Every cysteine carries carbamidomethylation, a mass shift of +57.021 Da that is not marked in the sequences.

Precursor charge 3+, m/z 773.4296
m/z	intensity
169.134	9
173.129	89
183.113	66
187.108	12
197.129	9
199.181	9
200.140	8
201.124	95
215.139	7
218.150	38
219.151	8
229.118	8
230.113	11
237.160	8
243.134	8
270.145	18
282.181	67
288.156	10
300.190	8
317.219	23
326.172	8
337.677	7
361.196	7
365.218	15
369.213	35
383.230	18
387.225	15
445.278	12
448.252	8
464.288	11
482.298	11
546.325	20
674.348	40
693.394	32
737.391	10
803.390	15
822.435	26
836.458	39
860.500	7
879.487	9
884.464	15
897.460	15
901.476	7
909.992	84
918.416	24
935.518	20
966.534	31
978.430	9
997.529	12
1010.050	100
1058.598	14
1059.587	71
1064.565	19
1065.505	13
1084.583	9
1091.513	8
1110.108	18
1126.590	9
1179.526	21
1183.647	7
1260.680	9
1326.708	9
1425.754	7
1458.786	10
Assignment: VTVSIFGRPTPVELEFTQVAK
Probability: 99%
Elemental formula: C107H172N26O31
Intensity explained: 78%
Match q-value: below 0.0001
Organism: Paracoccus denitrificans
Order not fixed by the main ion series: G7-R8, P9-T10, P11-V12, A20-K21
What each peak is: y(2) at 218.150; y(3) at 317.219; y(4) at 445.278; y(5) at 546.325; y(6) at 693.394; y(7) at 822.435; y(8) at 935.518; y(9) at 1064.565; y(11) at 1260.680; y(13) at 1458.786; y(15)^2+ at 836.458; y(16)^2+ at 909.992; y(17)^2+ at 966.534; y(18)^2+ at 1010.050; y(19)^2+ at 1059.587; y(20)^2+ at 1110.108; b(2) at 201.124; b(3) at 300.190; b(4) at 387.225; b(8) at 860.500; b(10) at 1058.598; y(2)-H2O at 200.140; y(16)-NH3^2+ at 901.476; b(2)-H2O at 183.113; b(3)-H2O at 282.181; b(4)-H2O at 369.213; b(5)-H2O at 482.298; a(2) at 173.129; int PV-CO at 169.134; int VS at 187.108; int PV at 197.129; int EL-CO at 215.139; int VE at 229.118; int TQ at 230.113; int EL at 243.134; int TVS-H2O at 270.145; int TVS at 288.156; int PVE at 326.172; int FGR at 361.196; y(2) isotope at 219.151

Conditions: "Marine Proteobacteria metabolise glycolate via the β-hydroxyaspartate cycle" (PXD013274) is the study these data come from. In terms of species, the sample is from Paracoccus denitrificans PD1222. Sample details: strain: PD1222; material: cells; time: mid-exponential phase; extract: SDS lysate, tryptic peptides (SP3). Digestion of the proteins employed trypsin. Measured on Q Exactive.